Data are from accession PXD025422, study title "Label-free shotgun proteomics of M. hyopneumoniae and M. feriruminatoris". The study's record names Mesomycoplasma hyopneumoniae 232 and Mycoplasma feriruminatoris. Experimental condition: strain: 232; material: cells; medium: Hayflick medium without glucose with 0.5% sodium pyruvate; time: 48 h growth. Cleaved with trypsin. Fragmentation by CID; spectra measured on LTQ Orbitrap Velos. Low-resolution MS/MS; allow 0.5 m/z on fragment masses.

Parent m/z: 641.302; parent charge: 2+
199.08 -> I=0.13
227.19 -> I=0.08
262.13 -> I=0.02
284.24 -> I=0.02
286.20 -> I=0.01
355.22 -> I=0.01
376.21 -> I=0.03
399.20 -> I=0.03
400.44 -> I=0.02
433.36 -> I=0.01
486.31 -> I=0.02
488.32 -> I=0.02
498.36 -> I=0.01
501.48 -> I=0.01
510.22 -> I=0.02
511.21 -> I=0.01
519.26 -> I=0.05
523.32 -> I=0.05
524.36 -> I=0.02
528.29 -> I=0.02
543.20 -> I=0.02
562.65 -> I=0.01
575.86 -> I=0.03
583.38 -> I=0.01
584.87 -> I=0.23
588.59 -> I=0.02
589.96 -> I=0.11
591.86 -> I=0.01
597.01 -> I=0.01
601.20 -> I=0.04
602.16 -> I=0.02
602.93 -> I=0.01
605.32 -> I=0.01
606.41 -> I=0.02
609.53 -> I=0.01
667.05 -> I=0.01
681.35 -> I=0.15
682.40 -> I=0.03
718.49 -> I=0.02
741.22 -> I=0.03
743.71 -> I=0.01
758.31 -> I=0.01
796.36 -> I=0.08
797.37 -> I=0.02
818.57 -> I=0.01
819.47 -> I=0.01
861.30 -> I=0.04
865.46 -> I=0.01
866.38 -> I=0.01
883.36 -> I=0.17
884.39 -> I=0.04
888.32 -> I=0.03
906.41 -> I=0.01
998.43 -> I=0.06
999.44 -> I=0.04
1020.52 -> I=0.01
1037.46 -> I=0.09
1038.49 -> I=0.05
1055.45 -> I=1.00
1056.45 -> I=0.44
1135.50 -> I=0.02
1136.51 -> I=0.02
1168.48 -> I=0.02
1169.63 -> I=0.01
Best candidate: LIGDSDGTFNDK
ID confidence: 99%
Mods: none | Calculated monoisotopic mass: 1280.5885 Da | Share of listed intensity explained: 82% | Bond coverage: 8 of 11 | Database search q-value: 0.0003 | Order not fixed by the main ion series: G7-T8, N10-K12
Matched peaks: 1055.45 is y10+, 1056.45 is y10+ M+1, 584.87 is y11++, 883.36 is y8+, 681.35 is y6+, 199.08 is a2+, 1037.46 is y10-H2O+, 227.19 is b2+, 796.36 is y7+, 998.43 is y9+, 523.32 is y4+, 519.26 is y10-H2O++, 884.39 is y8+ M+1, 601.20 is b6+, 999.44 is y9+ M+1, 399.20 is b4+, 682.40 is y6+ M+1, 575.86 is y11-H2O++, 376.21 is y3+, 741.22 is b8-H2O+, 888.32 is b9-H2O+, 797.37 is y7+ M+1, 1168.48 is y11+, 606.41 is y5-H2O+, 284.24 is b3+, 602.16 is b6+ M+1, 524.36 is y4+ M+1, 1169.63 is y11+ M+1